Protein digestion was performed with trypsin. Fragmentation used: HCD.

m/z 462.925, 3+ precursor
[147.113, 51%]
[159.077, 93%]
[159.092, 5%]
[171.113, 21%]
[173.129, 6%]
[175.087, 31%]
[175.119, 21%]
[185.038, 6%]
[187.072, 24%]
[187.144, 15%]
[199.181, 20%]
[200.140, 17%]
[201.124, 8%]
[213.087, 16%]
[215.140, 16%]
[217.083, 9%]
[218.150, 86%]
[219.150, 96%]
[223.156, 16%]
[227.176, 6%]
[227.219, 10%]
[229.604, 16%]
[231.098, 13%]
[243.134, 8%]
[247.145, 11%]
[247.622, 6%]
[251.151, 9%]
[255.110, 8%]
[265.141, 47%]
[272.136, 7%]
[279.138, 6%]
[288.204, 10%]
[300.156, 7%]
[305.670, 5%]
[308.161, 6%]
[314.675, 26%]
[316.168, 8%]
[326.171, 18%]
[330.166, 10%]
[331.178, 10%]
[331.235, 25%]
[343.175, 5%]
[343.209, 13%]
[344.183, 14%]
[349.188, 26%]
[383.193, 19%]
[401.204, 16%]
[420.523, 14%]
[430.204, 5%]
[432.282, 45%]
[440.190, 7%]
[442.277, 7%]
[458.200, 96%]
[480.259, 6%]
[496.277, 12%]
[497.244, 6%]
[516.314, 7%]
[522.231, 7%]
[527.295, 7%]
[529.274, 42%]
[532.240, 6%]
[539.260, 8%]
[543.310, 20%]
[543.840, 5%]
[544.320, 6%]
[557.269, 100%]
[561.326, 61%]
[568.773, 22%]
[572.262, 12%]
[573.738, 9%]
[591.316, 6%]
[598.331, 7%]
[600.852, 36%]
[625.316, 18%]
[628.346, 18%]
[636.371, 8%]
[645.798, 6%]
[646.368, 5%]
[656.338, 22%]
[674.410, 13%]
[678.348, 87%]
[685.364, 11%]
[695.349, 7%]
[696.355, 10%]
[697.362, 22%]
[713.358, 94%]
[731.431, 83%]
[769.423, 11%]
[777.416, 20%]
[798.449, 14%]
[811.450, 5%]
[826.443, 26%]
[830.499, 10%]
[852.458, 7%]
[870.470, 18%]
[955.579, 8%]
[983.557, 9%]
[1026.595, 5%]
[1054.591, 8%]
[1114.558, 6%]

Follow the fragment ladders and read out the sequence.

For the precursor at m/z 462.925 in charge state 3+, the neutral mass is 1385.753 Da.

y series, read from the C-terminus, beginning at water plus a proton (19.018):
y1 147.113: +128.095 = K
y2 218.150: +71.037 = A
y3 331.235: +113.085 = L/I
y4 432.282: +101.047 = T
y5 561.326: +129.044 = E
y6 674.410: +113.084 = L/I
y7 731.431: +57.021 = G
y8 830.499: +99.068 = V
MH+ exceeds the last y ion by 556.26, corresponding to residues left unassigned

b series from the N-terminal end, starting value H+ (1.007):
b ion 187.072: +186.065 = possibly W, or A + D, or E + G (order not shown)
b ion 458.200: +271.128 = possibly D + R (order not shown)
b ion 557.269: +99.069 = V
b ion 656.338: +99.069 = V
b ion 713.358: +57.020 = G
b ion 826.443: +113.085 = L/I

Reading, N- to C-terminus: [gap 186.065][gap 271.128]VVGLETLAK (unresolved stretches are given as masses). Any L could be I.

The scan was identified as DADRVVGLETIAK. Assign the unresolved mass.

The gap of 186.065 is DA, calculated 186.064.
The gap of 271.128 is DR, calculated 271.128.
Calculated mass 1385.751 Da; observed 1385.753 Da.

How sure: 99%
Ions assigned: [(147.113, "y1"), (159.077, "a2"), (171.113, "GL internal"), (187.072, "b2"), (187.144, "TI-CO internal"), (200.140, "y2-H2O"), (201.124, "y2-NH3"), (213.087, "ET-H2O internal"), (215.140, "TI internal"), (218.150, "y2"), (229.604, "b4++"), (231.098, "ET internal"), (243.134, "LE internal"), (272.136, "DR internal"), (279.138, "b5++"), (300.156, "GLE internal"), (326.171, "LET-H2O internal"), (331.235, "y3"), (343.175, "ADR internal"), (344.183, "LET internal"), (401.204, "GLET internal"), (430.204, "a4"), (432.282, "y4"), (440.190, "b4-H2O"), (458.200, "b4"), (529.274, "a5"), (539.260, "b5-H2O"), (543.310, "y5-H2O"), (557.269, "b5"), (561.326, "y5"), (600.852, "y11++"), (628.346, "a6"), (636.371, "y12++"), (656.338, "b6"), (674.410, "y6"), (685.364, "a7"), (695.349, "b7-H2O"), (713.358, "b7"), (731.431, "y7"), (798.449, "a8"), (826.443, "b8"), (830.499, "y8")]